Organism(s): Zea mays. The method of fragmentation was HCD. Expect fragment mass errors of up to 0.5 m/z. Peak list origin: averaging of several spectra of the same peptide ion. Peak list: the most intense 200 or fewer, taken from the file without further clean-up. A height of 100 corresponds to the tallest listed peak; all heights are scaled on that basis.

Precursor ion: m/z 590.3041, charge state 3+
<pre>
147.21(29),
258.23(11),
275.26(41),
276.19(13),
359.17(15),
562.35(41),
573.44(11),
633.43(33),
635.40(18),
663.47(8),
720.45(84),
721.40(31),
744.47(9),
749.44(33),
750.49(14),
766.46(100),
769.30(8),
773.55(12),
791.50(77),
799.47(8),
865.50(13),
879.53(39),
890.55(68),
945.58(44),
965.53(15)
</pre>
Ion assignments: y1 (147.21); y2 (275.26); y5 (562.35); y6 (633.43); y7 (720.45); y8 (791.50); y9 (890.55); b6 (766.46); b7 (879.53); y2-NH3 (258.23); y8-H2O (773.55); b5-H2O (635.40); b6-NH3 (749.44); y7 iso1 (721.40); b6-NH3 iso1 (750.49)
Interpretation: WNHTNLIVASAGDDKK, almost certain
Mods: none | Share of listed intensity explained: 81%